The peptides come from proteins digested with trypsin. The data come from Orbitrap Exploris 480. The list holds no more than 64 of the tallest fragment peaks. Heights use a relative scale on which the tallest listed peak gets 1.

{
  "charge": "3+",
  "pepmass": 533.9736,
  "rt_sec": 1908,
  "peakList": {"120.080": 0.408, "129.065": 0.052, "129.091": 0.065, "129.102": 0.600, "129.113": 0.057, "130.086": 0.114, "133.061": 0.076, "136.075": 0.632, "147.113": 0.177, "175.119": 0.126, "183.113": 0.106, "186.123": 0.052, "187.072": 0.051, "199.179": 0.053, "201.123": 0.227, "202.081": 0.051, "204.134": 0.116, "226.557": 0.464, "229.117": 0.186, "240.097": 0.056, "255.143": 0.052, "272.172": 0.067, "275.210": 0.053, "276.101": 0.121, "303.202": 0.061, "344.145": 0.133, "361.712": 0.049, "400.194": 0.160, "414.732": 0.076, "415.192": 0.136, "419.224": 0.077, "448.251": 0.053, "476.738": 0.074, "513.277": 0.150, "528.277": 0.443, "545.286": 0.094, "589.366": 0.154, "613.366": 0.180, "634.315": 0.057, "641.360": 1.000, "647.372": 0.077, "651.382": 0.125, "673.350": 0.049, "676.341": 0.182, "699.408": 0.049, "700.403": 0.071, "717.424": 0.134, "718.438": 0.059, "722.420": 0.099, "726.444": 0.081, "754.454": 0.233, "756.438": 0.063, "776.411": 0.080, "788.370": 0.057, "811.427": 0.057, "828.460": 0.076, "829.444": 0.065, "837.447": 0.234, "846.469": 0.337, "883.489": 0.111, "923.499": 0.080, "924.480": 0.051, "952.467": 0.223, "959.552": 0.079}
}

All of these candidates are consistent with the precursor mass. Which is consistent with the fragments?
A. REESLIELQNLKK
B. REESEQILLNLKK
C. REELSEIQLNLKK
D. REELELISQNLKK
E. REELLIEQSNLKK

Answer: E, REELLIEQSNLKK.

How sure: high
Fragment annotation: 129.10 y(1)-H2O; 129.11 a(1); 130.09 y(1)-NH3; 147.11 y(1); 275.21 y(2); 414.73 y(7)-H2O^2+; 415.19 b(3); 528.28 b(4); 589.37 y(5); 613.37 a(5); 641.36 b(5); 699.41 y(6)-H2O; 700.40 y(6)-NH3; 717.42 y(6); 754.45 b(6); 828.46 y(7)-H2O; 829.44 y(7)-NH3; 846.47 y(7); 883.49 b(7); 959.55 y(8)